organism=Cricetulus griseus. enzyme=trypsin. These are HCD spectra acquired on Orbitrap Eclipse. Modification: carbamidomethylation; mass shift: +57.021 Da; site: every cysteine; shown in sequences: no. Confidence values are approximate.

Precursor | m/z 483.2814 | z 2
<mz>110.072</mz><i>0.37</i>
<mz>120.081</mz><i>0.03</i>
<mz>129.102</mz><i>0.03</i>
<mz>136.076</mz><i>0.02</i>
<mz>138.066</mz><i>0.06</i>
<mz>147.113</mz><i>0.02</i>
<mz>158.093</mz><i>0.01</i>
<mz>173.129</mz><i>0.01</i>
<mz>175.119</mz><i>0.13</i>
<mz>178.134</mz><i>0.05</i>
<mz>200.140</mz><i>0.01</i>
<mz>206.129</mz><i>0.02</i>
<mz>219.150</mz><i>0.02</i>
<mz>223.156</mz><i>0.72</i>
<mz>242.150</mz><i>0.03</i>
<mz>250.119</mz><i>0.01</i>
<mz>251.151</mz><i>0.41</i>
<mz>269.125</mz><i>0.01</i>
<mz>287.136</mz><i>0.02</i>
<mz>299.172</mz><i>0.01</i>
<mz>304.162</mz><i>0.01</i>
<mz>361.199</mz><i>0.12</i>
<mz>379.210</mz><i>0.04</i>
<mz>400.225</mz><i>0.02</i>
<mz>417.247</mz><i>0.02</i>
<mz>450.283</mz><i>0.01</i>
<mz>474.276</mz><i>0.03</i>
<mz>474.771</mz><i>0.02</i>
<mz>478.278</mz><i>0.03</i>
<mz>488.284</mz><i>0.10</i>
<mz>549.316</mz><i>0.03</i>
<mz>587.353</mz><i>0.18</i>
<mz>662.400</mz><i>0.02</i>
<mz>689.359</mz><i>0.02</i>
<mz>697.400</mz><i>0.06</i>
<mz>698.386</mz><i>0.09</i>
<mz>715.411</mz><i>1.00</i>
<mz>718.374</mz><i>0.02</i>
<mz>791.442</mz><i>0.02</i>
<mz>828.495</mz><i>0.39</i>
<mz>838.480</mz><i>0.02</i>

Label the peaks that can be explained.
175.119 = y1 +R | 304.162 = y2 +E | 417.247 = y3 +L | 488.284 = y4 +A | 587.353 = y5 +V | 715.411 = y6 +Q | 828.495 = y7 +I | 251.151 = b2 +HI | 379.210 = b3 +Q | 478.278 = b4 +V | 549.316 = b5 +A | 662.400 = b6 +L | 791.442 = b7 +E | 158.093 = y1-NH3 | 287.136 = y2-NH3 | 697.400 = y6-H2O | 698.386 = y6-NH3 | 361.199 = b3-H2O | 223.156 = a2 | 450.283 = a4 | 474.276 = p-H2O++ | 474.771 = p-NH3++ | 242.150 = int(IQ) | 299.172 = int(QVA) | 110.072 = immonium H

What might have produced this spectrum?
HIQVALER
Certainty: firm